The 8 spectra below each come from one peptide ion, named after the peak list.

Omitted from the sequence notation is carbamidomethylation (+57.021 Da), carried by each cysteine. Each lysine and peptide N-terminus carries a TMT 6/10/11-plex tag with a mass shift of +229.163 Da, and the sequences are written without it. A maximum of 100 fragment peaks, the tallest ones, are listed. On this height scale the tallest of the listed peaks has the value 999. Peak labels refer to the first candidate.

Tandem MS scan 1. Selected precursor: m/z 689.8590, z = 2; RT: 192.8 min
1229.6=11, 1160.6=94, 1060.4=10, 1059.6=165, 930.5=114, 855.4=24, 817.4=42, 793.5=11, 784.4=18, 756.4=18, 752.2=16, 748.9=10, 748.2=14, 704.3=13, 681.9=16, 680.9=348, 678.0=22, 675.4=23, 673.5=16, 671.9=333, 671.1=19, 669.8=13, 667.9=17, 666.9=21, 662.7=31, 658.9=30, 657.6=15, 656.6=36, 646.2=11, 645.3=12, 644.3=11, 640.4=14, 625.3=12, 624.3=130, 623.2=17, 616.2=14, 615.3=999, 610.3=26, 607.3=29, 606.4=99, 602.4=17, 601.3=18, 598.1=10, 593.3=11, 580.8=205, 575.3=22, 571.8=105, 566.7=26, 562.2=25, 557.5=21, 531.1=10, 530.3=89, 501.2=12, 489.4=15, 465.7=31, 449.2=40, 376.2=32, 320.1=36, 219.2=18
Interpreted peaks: 320.1 (y3); 449.2 (y4); 562.2 (y5); 675.4 (y6); 575.3 (b3); 817.4 (b5); 930.5 (b6); 1059.6 (b7); 1160.6 (b8); 557.5 (b3-18); 680.9 (parent-18^2); 1060.4 (b7 isotope)
Best hit: TEDELLETSL
Certainty: firm
Theoretical neutral mass: 1377.7078 Da
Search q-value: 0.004

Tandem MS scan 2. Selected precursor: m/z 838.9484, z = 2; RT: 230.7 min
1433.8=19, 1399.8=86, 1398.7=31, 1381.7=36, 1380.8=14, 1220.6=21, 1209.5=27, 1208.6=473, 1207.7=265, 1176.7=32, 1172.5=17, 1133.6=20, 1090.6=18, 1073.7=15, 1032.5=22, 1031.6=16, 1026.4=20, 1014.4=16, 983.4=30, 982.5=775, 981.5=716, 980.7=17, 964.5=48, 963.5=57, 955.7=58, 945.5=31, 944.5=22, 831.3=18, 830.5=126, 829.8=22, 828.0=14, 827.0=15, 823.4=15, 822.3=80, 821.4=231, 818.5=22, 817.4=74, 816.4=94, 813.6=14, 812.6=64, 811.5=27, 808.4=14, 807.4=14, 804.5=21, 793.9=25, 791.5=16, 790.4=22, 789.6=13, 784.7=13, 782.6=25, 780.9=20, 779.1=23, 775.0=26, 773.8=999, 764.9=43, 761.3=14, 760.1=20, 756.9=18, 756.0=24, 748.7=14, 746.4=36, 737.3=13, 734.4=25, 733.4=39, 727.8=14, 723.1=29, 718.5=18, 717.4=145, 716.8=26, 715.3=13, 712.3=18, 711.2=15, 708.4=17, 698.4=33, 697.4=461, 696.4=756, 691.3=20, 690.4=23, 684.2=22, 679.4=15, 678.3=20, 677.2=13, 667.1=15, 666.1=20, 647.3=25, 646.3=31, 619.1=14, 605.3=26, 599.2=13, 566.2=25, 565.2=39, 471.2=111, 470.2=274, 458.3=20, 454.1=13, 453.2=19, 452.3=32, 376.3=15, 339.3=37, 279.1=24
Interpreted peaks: 470.2 (y4); 696.4 (y6); 944.5 (y8); 646.3 (b4); 733.4 (b5); 981.5 (b7); 1207.7 (b9); 452.3 (y4-18); 816.4 (b6-18); 963.5 (b7-18); 471.2 (y4 isotope)
Best hit: DISTSTFPEPQLL
Certainty: firm
Theoretical neutral mass: 1675.8872 Da
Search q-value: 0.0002

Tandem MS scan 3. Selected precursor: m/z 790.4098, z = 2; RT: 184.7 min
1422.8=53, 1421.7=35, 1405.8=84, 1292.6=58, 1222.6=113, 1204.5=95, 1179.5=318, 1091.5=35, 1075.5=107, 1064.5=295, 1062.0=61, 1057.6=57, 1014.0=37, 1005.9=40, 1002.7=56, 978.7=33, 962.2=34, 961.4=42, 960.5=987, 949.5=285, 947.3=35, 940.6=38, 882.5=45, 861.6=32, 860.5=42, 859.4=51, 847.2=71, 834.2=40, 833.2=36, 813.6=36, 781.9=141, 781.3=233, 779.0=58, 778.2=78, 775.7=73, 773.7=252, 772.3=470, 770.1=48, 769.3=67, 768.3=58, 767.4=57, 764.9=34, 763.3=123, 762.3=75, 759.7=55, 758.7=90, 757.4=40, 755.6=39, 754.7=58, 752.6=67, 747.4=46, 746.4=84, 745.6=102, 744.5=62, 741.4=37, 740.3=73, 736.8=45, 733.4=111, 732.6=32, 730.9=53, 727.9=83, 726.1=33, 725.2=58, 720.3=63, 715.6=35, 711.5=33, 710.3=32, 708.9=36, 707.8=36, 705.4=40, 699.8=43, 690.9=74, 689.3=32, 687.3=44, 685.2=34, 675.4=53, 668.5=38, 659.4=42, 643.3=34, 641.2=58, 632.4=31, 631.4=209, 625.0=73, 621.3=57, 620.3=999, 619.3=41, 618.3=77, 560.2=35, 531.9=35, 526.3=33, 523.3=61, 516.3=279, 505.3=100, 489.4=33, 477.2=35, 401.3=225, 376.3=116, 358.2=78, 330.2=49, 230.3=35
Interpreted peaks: 401.3 (y3); 516.3 (y4); 631.4 (y5); 960.5 (y8); 1075.5 (y9); 1222.6 (y10); 358.2 (b1); 505.3 (b2); 620.3 (b3); 733.4 (b4); 949.5 (b6); 1064.5 (b7); 1179.5 (b8); 1292.6 (b9); 1405.8 (b10); 1057.6 (y9-18); 330.2 (a1); 477.2 (a2); 705.4 (a4); 781.3 (parent-18^2); 621.3 (b3 isotope); 632.4 (y5 isotope); 961.4 (y8 isotope)
Best hit: QFN(deam)LTDDDLLR
Certainty: firm
Theoretical neutral mass: 1578.8092 Da
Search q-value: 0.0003
Organism: Rattus norvegicus

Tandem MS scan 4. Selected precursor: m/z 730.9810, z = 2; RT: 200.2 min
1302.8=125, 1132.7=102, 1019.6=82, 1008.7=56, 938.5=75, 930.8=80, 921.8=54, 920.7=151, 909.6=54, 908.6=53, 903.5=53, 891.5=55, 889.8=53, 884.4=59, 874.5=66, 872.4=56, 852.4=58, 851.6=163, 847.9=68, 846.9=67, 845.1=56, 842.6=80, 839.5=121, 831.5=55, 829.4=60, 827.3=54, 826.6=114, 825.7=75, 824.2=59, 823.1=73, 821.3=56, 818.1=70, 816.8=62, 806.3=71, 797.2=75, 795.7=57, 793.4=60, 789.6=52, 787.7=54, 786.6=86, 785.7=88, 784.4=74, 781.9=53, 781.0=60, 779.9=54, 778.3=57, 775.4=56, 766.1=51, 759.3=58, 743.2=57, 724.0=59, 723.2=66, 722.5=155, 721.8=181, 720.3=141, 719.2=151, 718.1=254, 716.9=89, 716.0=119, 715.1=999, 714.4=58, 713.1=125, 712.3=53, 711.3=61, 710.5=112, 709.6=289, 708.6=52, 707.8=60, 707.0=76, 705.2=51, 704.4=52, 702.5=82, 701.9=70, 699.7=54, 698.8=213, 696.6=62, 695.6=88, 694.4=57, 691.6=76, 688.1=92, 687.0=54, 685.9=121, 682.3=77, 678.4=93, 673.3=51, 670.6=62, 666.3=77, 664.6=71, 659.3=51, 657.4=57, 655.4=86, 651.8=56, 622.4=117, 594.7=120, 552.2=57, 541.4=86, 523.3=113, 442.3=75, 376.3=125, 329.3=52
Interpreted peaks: 376.3 (y1); 622.4 (y3); 1019.6 (y7); 1132.7 (y8); 329.3 (b1); 442.3 (b2); 541.4 (b3); 655.4 (b4); 839.5 (b6); 938.5 (b7); 903.5 (y6-17); 523.3 (y2 or b3-18); 920.7 (y6 or b7-18); 721.8 (parent-18^2)
Best hit: VLVNAIVFK
Certainty: firm
Theoretical neutral mass: 1459.9532 Da
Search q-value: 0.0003
Organism: Gallus gallus

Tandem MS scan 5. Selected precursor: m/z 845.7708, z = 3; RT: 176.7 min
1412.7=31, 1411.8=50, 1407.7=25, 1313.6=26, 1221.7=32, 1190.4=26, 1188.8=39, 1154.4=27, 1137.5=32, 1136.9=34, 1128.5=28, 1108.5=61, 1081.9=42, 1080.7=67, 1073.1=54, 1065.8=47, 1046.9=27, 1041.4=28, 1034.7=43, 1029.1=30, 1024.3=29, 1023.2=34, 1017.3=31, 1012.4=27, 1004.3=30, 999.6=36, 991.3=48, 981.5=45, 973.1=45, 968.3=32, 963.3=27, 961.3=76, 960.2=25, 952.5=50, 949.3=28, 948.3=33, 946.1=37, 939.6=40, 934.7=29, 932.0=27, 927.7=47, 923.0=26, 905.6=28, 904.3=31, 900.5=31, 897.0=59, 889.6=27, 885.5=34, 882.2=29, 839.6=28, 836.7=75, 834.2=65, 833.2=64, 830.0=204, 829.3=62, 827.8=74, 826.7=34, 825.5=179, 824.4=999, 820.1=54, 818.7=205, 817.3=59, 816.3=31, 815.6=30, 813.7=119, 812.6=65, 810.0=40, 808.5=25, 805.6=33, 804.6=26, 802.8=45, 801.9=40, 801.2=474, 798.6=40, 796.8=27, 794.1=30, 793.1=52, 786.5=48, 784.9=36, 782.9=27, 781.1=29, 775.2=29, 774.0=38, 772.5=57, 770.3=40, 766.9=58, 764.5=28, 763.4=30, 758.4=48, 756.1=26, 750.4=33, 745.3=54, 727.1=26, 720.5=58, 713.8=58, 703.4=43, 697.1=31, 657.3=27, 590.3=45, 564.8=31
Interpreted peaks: 745.3 (y6); 1313.6 (y11); 703.4 (b4); 817.3 (b6); 904.3 (b7); 961.3 (b8); 1108.5 (b9)
Best hit: CTVIGGSGFLGQHM(ox)VEQLLSR via the M+1 peak
Certainty: firm
Theoretical neutral mass: 2533.2984 Da
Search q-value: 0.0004
Organism: Rattus norvegicus

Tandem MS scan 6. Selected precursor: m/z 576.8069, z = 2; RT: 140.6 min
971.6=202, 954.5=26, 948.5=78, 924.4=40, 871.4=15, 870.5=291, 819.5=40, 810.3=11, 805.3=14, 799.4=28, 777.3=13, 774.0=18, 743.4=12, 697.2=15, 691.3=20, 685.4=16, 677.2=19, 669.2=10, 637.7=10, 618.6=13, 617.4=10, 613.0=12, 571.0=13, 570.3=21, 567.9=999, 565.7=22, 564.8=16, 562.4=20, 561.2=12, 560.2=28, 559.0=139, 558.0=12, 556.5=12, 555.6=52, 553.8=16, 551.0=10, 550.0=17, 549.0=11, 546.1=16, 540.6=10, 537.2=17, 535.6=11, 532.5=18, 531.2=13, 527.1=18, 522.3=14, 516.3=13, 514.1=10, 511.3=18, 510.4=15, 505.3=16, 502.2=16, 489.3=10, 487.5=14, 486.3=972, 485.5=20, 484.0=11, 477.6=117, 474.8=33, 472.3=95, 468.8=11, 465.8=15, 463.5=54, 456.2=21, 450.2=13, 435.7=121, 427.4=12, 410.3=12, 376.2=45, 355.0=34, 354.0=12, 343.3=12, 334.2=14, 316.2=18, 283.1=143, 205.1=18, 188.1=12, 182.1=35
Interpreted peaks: 182.1 (y1); 283.1 (y2); 456.2 (b2); 570.3 (b3); 799.4 (b5); 870.5 (b6); 971.6 (b7); 954.5 (b7-17); 567.9 (parent-18^2); 871.4 (b6 isotope)
Best hit: IINDNATY
Certainty: firm
Theoretical neutral mass: 1151.6025 Da
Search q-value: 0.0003

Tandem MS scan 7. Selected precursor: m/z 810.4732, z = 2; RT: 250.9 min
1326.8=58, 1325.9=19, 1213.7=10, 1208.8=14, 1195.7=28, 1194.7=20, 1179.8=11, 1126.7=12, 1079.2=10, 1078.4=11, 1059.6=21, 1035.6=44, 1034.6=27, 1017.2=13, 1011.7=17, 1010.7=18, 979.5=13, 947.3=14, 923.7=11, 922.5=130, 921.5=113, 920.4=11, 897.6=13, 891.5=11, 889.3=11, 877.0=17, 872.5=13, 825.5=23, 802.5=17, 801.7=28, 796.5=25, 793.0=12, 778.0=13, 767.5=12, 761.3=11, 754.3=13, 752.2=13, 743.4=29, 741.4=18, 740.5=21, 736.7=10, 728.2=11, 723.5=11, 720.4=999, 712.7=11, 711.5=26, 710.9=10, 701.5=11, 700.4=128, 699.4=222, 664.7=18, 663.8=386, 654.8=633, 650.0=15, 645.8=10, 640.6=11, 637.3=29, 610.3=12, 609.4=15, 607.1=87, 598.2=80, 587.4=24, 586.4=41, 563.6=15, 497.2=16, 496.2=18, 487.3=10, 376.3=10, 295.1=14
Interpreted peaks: 921.5 (y8); 1034.6 (y9); 586.4 (b4); 699.4 (b5); 796.5 (b6); 1195.7 (b10-17); 801.7 (parent-18^2); 700.4 (b5 isotope)
Best hit: GTVVIPTLDSLLY
Certainty: good
Theoretical neutral mass: 1618.9385 Da
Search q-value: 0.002
Organism: Rattus norvegicus

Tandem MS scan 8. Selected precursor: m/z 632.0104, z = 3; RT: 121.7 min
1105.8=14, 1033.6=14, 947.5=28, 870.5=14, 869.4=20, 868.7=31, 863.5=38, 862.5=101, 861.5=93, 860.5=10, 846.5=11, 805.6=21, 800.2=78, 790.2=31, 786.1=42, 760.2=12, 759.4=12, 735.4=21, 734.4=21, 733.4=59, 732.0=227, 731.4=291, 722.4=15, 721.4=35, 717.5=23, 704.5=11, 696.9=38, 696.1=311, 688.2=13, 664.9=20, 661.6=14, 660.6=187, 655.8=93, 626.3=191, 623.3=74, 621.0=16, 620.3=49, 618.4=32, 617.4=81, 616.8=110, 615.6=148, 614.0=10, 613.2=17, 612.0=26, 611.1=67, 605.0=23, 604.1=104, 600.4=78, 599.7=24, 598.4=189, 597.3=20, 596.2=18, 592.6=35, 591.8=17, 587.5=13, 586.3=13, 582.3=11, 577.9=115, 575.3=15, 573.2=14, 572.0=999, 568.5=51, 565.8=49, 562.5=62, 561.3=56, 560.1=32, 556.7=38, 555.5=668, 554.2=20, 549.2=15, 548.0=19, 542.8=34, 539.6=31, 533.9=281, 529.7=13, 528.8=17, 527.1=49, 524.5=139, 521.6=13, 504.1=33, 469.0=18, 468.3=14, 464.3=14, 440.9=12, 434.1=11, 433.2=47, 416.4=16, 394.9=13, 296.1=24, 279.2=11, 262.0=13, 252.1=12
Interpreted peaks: 296.1 (y2); 433.2 (y3); 504.1 (y4); 611.1 (y11^2); 568.5 (b6^2); 604.1 (b7^2); 660.6 (b8^2); 696.1 (b9^2); 731.4 (b10^2); 800.2 (b11^2); 533.9 (b11^3); 572.0 (b12^3); 626.3 (parent-18^3); 434.1 (y3 isotope)
Best hit: KSNFAEALAAHNY
Certainty: firm
Theoretical neutral mass: 1893.0150 Da
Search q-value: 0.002
Organism: Rattus norvegicus

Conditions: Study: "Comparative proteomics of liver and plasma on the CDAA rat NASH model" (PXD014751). This one is from Rattus norvegicus. Sample conditions: strain: Han Wistar (RjHan:WI); time: 12 weeks on diet; diet: CDAA and CSAA animals mixed in one TMT plex. Proteolytic enzyme: trypsin. Mass spectrometer: Orbitrap Fusion Lumos. Fragmentation method: CID. MS2 resolution: low (0.5 m/z tolerance).